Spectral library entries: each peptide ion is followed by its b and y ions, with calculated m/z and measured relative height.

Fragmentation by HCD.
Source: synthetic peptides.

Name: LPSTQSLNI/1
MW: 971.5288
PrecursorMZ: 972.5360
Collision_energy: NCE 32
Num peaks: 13
211.1441 59 b2
246.1448 25 y2
298.1761 31 b3
359.2289 7 y3
399.2238 36 b4
446.2609 7 y4
527.2824 84 b5
574.3195 8 y5
614.3144 100 b6
675.3672 3 y6
727.3985 31 b7
841.4414 52 b8
859.4520 48 y8

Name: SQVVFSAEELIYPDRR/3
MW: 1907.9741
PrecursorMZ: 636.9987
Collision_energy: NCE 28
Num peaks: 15
166.1137 3 y2^2+
175.1190 3 y1
216.0979 79 b2
315.1663 33 b3
331.2201 15 y2
414.2347 6 b4
466.7693 1 y7^2+
531.2905 2 y8^2+
543.2997 1 y4
595.8118 2 y9^2+
631.3304 10 y10^2+
674.8464 22 y11^2+
748.3806 73 y12^2+
797.9149 92 y13^2+
847.4490 100 y14^2+

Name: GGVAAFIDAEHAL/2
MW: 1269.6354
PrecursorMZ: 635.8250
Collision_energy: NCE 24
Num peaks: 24
132.1019 2 y1
203.1390 2 y2
214.1186 48 b3
285.1557 47 b4
340.1979 14 y3
356.1928 57 b5
458.2322 13 y8^2+
469.2405 7 y4
503.2613 36 b6
529.2693 9 y10^2+
534.7591 3 b11^2+
540.2776 15 y5
570.2776 4 b12^2+
578.8035 3 y11^2+
616.3453 15 b7
655.3046 55 y6
731.3723 3 b8
768.3887 70 y7
802.4094 2 b9
915.4570 100 y8
931.4520 2 b10
986.4942 65 y9
1057.5312 34 y10
1068.5109 2 b11

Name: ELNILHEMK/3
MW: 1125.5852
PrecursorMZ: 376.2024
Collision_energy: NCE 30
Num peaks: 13
147.1128 44 y1
272.6310 41 y4^2+
278.1533 39 y2
329.1731 39 y5^2+
357.1768 3 b3
385.7151 16 y6^2+
407.1959 29 y3
425.2269 3 b7^2+
442.7366 9 y7^2+
544.2548 100 y4
657.3389 86 y5
770.4229 9 y6
884.4658 2 y7

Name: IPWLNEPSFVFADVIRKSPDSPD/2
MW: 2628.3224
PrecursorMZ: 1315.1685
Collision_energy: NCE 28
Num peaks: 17
397.2234 38 b3
510.3075 12 b4
530.2093 25 y5
624.3504 25 b5
753.3930 75 b6
938.9756 12 y17^2+
1003.4969 12 y18^2+
1050.5675 38 b18^2+
1060.5184 25 y19^2+
1113.5898 25 y10
1117.0604 38 y20^2+
1156.6073 100 b20^2+
1200.1233 38 b21^2+
1210.1001 38 y21^2+
1258.6265 75 y22^2+
1446.7223 12 y13
1876.9440 25 y17

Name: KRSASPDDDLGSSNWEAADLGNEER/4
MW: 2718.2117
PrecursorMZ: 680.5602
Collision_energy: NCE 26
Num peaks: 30
175.1190 17 y1
304.1616 8 y2
359.1799 6 y6^2+
429.2092 4 b8^2+
433.2041 4 y3
452.2120 4 y8^2+
486.7227 6 b9^2+
487.7305 4 y9^2+
539.5815 15 b15^3+
543.2647 10 b10^2+
547.2471 19 y4
571.7755 4 b11^2+
582.5957 10 b16^3+
604.2686 100 y5
606.2747 19 b17^3+
615.2914 17 b12^2+
629.9538 4 b18^3+
658.8075 15 b13^2+
715.8290 85 b14^2+
717.3526 35 y6
808.8686 65 b15^2+
832.3795 48 y7
873.3899 58 b16^2+
874.3977 21 y16^2+
903.4166 42 y8
908.9084 31 b17^2+
944.4270 8 b18^2+
974.4537 33 y9
1001.9405 54 b19^2+
1103.4963 8 y10

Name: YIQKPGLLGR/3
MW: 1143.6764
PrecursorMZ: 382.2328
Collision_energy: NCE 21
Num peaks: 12
173.1159 4 y3^2+
232.1404 12 y2
277.1547 29 b2
306.6950 19 y6^2+
345.2245 15 y3
370.7425 33 y7^2+
405.2133 2 b3
434.7718 100 y8^2+
491.3138 73 y9^2+
515.3300 6 y5
612.3828 90 y6
740.4777 6 y7

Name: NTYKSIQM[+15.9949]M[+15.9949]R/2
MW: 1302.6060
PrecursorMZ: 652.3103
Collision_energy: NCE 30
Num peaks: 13
175.1190 4 y1
216.0979 48 b2
379.1612 22 b3
463.2333 30 y7^2+
469.1898 9 y3
544.7650 74 y8^2+
594.2882 13 b5
595.2888 30 y9^2+
597.2484 26 y4
710.3324 17 y5
797.3644 100 y6
925.4594 39 y7
1088.5227 22 y8

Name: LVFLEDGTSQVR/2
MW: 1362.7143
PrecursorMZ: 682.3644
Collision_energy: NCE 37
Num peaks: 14
175.1190 22 y1
213.1598 84 b2
274.1874 6 y2
360.2282 21 b3
402.2459 5 y3
473.3122 1 b4
489.2780 14 y4
590.3256 8 y5
647.3471 100 y6
762.3741 67 y7
891.4166 94 y8
1004.5007 48 y9
1151.5691 54 y10
1250.6376 3 y11

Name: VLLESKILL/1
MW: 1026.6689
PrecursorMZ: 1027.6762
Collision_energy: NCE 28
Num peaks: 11
213.1598 8 b2
326.2438 12 b3
455.2864 16 b4
486.3650 6 y4
542.3184 12 b5
573.3970 11 y5
670.4134 34 b6
702.4396 2 y6
783.4974 100 b7
815.5237 4 y7
896.5815 57 b8

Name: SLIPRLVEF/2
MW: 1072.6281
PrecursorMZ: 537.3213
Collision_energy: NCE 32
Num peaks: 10
166.0863 14 y1
201.1234 32 b2
314.2074 2 b3
380.7213 2 y6^2+
567.3613 2 b5
680.4454 3 b6
760.4352 100 y6
779.5138 5 b7
873.5193 21 y7
908.5564 9 b8